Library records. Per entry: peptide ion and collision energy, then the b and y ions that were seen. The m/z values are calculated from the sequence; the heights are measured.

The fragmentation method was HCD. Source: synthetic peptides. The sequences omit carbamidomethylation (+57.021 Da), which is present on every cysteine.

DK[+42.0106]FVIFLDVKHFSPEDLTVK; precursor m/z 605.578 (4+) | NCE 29
147.11 10 y1
246.18 4 y2
286.14 60 b2
347.23 4 y3
401.22 57 y7(2+)
433.21 40 b3
444.74 3 y8(2+)
460.31 13 y4
467.26 4 y12(3+)
532.28 40 b4
543.29 4 y14(3+)
575.34 14 y5
586.80 16 y10(2+)
592.32 9 y15(3+)
630.01 4 y16(3+)
645.36 30 b5
650.85 9 y11(2+)
663.03 4 y17(3+)
700.38 12 y12(2+)
704.38 5 y6
712.06 12 y18(3+)
757.90 52 y13(2+)
758.40 47 b19(3+)
792.43 12 b6
801.44 51 y7
814.44 45 y14(2+)
887.97 70 y15(2+)
888.47 100 y8
944.51 41 y16(2+)
1035.54 14 y9
1087.56 3 b18(2+)
1172.59 14 y10

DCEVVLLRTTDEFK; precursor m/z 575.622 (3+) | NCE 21
147.11 1 y1
276.06 28 b2
294.18 6 y2
405.11 13 b3
423.22 3 y3
448.73 3 y7(2+)
493.26 2 b8(2+)
504.18 8 b4
505.27 5 y8(2+)
561.81 16 y9(2+)
603.24 3 b5
611.35 38 y10(2+)
660.88 47 y11(2+)
725.40 100 y12(2+)
740.35 2 y6
805.42 1 y13(2+)

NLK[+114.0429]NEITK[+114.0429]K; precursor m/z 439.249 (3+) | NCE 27
147.11 7 y1
228.13 12 b2
245.65 2 y3(2+)
302.19 2 y4(2+)
357.18 6 b5(2+)
389.25 15 y2
423.74 2 y6(2+)
470.27 9 b3
490.30 100 y3
544.81 24 y7(2+)
584.32 3 b4
601.35 29 y8(2+)
603.38 24 y4
713.36 21 b5
732.43 8 y5
846.47 7 y6

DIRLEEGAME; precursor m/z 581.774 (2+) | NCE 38
148.06 100 y1
229.12 10 b2
279.10 37 y2
385.22 14 b3
498.30 2 b4
627.35 15 b5
756.39 13 b6
813.41 44 b7
884.45 61 b8
1015.49 9 b9

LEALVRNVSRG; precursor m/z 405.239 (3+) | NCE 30
243.13 8 b2
314.17 2 b3
319.17 1 y3
344.70 2 y6(2+)
394.23 5 y7(2+)
450.77 10 y8(2+)
486.29 100 y9(2+)
532.28 4 y5
550.81 78 y10(2+)

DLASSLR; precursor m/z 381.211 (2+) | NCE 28
175.12 6 y1
229.12 22 b2
288.20 2 y2
300.16 2 b3
375.24 6 y3
462.27 32 y4
533.30 100 y5

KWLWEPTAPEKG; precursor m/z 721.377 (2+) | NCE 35
204.13 61 y2
315.18 11 b2
333.18 8 y3
428.27 16 b3
430.23 100 y4
501.27 21 y5
602.31 5 y6
614.34 10 b4
699.37 69 y7
743.39 15 b5
828.41 11 y8
840.44 2 b6
941.49 3 b7
1012.53 11 b8
1014.49 15 y9
1127.57 16 y10
1238.62 2 b10
1313.65 5 y11

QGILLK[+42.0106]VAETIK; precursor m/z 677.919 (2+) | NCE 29
147.11 28 y1
186.09 25 b2
260.20 19 y2
299.17 80 b3
361.24 25 y3
412.26 17 b4
472.29 9 y8(2+)
490.29 19 y4
525.34 7 b5
528.84 9 y9(2+)
561.32 42 y5
660.39 64 y6
695.45 6 b6
830.50 100 y7
943.58 79 y8
1056.67 73 y9
1169.75 6 y10

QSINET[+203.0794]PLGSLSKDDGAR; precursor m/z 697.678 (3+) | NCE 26
175.12 5 y1
216.10 44 b2
303.18 22 y3
329.18 9 b3
418.20 16 y4
503.25 10 y10(2+)
572.27 5 b5
608.32 100 y12(2+)
760.38 72 y13(2+)
824.90 32 y14(2+)
881.93 59 y15(2+)
938.47 51 y16(2+)
981.98 26 y17(2+)
1215.63 24 y12

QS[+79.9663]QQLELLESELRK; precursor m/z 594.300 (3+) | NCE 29
147.11 8 y1
296.06 3 b2
303.21 5 y2
316.69 13 y5(2+)
381.21 15 y6(2+)
416.30 17 y3
437.75 30 y7(2+)
494.30 31 y8(2+)
545.34 15 y4
552.18 6 b4
558.82 39 y9(2+)
615.36 67 y10(2+)
632.37 79 y5
665.27 8 b5
743.42 18 y12(2+)
761.42 100 y6
794.31 23 b6
826.92 4 y13(2+)
874.50 48 y7
987.58 19 y8
1116.63 9 y9

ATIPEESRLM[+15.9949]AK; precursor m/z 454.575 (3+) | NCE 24
173.09 5 b2
490.25 1 y8(2+)
538.77 100 y9(2+)
595.32 23 y10(2+)
645.84 4 y11(2+)

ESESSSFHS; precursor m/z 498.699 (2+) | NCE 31
106.05 40 y1
217.08 51 b2
243.11 68 y2
282.62 6 y5(2+)
346.12 3 b3
390.18 24 y3
477.21 58 y4
564.24 69 y5
651.27 100 y6
780.32 27 y7
867.35 8 y8

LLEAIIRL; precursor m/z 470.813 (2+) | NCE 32
227.18 19 b2
288.20 7 y2
356.22 3 b3
401.29 12 y3
427.26 3 b4
514.37 12 y4
585.41 38 y5
714.45 100 y6
827.53 19 y7